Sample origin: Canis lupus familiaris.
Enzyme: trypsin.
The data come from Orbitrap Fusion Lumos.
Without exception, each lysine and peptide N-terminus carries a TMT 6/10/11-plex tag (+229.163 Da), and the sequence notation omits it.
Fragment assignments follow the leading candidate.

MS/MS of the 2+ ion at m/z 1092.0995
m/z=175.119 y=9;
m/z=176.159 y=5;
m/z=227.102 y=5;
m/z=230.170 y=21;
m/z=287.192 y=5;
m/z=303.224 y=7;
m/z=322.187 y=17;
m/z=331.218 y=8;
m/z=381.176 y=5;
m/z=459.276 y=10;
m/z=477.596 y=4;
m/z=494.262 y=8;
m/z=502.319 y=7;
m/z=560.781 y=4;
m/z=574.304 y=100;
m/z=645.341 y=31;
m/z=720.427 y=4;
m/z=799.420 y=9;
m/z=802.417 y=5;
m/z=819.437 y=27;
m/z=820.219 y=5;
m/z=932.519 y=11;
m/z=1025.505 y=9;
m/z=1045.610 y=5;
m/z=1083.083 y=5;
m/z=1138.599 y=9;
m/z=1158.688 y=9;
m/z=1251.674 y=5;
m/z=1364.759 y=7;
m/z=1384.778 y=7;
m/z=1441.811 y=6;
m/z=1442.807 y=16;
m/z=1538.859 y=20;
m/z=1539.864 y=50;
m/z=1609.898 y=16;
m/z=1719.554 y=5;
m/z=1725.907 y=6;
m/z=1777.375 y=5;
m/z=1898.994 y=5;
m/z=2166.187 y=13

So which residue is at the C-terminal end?
Arginine (R).

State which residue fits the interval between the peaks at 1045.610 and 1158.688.
A residue mass of 113.084, that of leucine or isoleucine (L/I), matches the observed gap of 113.078.

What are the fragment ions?
- y1 +R, 175.119
- y2 +F, 322.187
- y7, 819.437
- y8 +L, 932.519
- y9 +I, 1045.610
- y10 +L, 1158.688
- y12 +PE, 1384.778
- y13 +G, 1441.811
- y14 +P, 1538.859
- y15 +A, 1609.898
- b1 +T, 331.218
- b2 +Q, 459.276
- b3 +D, 574.304
- b4 +A, 645.341
- b6 +PG, 799.420
- b8 +PE, 1025.505
- b9 +L, 1138.599
- b10 +I, 1251.674
- b11 +L, 1364.759
- y7-NH3, 802.417
- a1, 303.224
- parent-H2O 2+, 1083.083
- PE internal, 227.102
- PGPE internal, 381.176
- PGPEL internal, 494.262
- whole tag, 230.170

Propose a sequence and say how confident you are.
TQDAPGPELILPASIEFR 99%

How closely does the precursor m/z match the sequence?
Calculation gives m/z 1092.0991, hence an error of +0.4 ppm.

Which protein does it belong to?
Afadin (AFDN, A0A8C0RDW1), residues 592 to 609.

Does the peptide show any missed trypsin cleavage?
No.

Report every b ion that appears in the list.
b1, b2, b3, b4, b6, b8, b9, b10 and b11.